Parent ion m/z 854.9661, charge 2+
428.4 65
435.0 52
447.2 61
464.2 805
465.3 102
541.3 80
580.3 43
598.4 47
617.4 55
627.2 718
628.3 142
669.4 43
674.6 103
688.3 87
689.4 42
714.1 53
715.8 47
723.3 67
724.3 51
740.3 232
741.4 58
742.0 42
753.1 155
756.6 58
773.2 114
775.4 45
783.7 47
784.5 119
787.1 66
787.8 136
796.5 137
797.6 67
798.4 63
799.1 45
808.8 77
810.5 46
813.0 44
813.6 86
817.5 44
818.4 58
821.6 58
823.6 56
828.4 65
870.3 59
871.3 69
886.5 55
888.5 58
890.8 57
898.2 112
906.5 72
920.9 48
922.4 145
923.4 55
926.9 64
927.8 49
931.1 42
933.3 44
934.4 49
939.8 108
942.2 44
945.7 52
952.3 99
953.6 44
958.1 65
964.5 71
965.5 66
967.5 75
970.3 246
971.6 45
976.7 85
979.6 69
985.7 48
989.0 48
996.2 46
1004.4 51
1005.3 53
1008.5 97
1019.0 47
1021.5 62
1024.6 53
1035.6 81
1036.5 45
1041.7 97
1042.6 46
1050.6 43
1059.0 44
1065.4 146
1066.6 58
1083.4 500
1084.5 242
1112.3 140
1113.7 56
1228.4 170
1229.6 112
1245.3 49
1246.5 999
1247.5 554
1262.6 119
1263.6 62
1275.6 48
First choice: DIQALFSIFNINKSV
Estimated confidence: strong
Also possible: none
Precursor error: -1.1 ppm; Explained intensity: 11%; From protein: Putative glycine dehydrogenase (decarboxylating), mitochondrial (gcv2, Q09785); Residues: 496-510; Protein's organism: Schizosaccharomyces pombe; Measured neutral mass: 1707.918 Da
Peaks accounted for:
m/z 428.4: b4
m/z 447.2: y4
m/z 541.3: b5
m/z 674.6: y6
m/z 688.3: b6
m/z 689.4: b6 iso1
m/z 753.1: b13++
m/z 775.4: b7
m/z 796.5: b14++
m/z 888.5: b8
m/z 1021.5: y9
m/z 1035.6: b9
m/z 1036.5: b9 iso1
m/z 1262.6: b11

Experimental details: Source organism: Schizosaccharomyces pombe OY26. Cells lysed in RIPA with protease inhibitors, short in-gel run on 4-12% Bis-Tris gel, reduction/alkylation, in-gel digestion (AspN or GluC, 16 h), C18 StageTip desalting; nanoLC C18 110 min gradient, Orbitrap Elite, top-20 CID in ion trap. Sample conditions: strain: oy26; material: whole cell lysate; extract: in-gel digest with AspN. The proteins had been digested by Asp-N. Instrument: LTQ Orbitrap Elite; fragmentation: CID. Fragment tolerance: 0.5 m/z.